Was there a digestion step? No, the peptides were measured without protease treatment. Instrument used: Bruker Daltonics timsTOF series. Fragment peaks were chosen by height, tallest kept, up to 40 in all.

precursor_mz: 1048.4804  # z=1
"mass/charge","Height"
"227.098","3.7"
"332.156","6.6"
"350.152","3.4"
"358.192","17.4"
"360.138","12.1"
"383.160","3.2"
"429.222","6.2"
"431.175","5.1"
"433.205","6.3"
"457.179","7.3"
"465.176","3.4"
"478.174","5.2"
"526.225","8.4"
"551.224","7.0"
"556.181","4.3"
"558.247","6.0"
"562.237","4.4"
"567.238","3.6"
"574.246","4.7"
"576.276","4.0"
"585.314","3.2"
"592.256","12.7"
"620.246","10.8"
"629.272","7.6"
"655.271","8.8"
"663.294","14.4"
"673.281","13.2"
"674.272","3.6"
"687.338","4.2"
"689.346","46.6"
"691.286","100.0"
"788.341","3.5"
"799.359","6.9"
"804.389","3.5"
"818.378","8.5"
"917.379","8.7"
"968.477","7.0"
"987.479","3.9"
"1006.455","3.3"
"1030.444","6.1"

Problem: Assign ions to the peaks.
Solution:
358.192: y3 +PEL
429.222: y4 +A
689.346: y6 +PY
818.378: y7 +E
360.138: b3 +TEE
457.179: b4 +P
620.246: b5 +Y
691.286: b6 +A
788.341: b7 +P
917.379: b8 +E
673.281: b6-18
592.256: a5
663.294: a6
1030.444: p-18
227.098: internal-EP
332.156: internal-PYA
558.247: internal-PYAPE

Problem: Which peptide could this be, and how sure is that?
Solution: TEEPYAPEL (99%)

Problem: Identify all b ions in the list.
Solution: b3, b4, b5, b6, b7 and b8.